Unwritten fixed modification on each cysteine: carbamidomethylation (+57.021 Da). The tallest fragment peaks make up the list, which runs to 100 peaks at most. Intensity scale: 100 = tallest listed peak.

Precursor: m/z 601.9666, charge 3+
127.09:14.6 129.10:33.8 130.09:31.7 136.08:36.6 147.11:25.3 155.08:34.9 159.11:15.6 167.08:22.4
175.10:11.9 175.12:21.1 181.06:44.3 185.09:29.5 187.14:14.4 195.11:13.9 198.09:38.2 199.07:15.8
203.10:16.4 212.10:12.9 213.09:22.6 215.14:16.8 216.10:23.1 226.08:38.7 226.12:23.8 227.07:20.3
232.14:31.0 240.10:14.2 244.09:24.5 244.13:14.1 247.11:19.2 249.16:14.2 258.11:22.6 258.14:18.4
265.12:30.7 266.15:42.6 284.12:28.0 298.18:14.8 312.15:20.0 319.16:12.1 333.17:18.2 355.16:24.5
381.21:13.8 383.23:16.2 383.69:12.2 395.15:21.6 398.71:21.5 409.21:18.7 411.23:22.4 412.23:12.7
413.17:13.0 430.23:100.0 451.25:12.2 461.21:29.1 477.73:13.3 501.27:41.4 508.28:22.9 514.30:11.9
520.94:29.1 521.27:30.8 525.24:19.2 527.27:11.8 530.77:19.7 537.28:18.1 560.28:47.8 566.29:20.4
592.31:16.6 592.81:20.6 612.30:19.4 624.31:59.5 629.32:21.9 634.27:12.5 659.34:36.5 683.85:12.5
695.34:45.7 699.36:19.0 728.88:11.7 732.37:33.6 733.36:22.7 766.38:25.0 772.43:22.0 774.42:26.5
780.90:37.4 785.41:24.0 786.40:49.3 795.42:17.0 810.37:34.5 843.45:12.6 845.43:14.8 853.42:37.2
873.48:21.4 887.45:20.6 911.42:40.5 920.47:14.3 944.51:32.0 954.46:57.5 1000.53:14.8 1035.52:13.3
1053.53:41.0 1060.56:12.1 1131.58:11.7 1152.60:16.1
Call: QDPPS[Formyl]VVVTSHQAPGEK
How sure: high, 85%
PTMs: formylation on S5 | Chemical formula: C77H122N22O28 | Theoretical neutral mass: 1802.8799 Da | Mass error: -1.1 ppm | Share of listed intensity explained: 39% | Bond coverage: 13 of 16 | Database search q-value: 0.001 | Protein match: Zinc-alpha-2-glycoprotein (AZGP1, P25311) | Organism: Homo sapiens | Neutral mass: 1802.878 Da | Residues whose order the peaks leave open: Q1-D2, S5-V6, G15-E16
Interpreted peaks: 129.10 y1-H2O, 130.09 y1-NH3, 147.11 y1, 216.10 a2, 226.08 b2-H2O, 226.12 int. APG, 227.07 b2-NH3, 244.09 b2, 258.14 y2-H2O, 284.12 int. PGE, 312.15 int. PS[Formyl]V, 333.17 y3, 355.16 int. APGE, 383.69 y7²⁺, 409.21 int. PPS[Formyl]V, 430.23 y4, 477.73 y9²⁺, 501.27 y5, 520.94 y15³⁺, 521.27 y15³⁺ iso1, 527.27 y10²⁺, 612.30 y6-NH3, 629.32 y6, 634.27 b6-H2O, 683.85 y13²⁺, 732.37 y14²⁺, 733.36 b7-H2O, 766.38 y7, 780.90 y15²⁺, 853.42 y8, 954.46 y9, 1035.52 y10-H2O, 1053.53 y10, 1152.60 y11

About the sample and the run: organism=Homo sapiens. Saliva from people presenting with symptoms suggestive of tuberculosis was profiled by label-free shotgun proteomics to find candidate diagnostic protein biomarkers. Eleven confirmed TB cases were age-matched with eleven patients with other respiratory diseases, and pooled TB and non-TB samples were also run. Sample conditions: material: saliva. Proteolytic enzyme: trypsin. Recorded with HCD fragmentation (instrument: Q Exactive).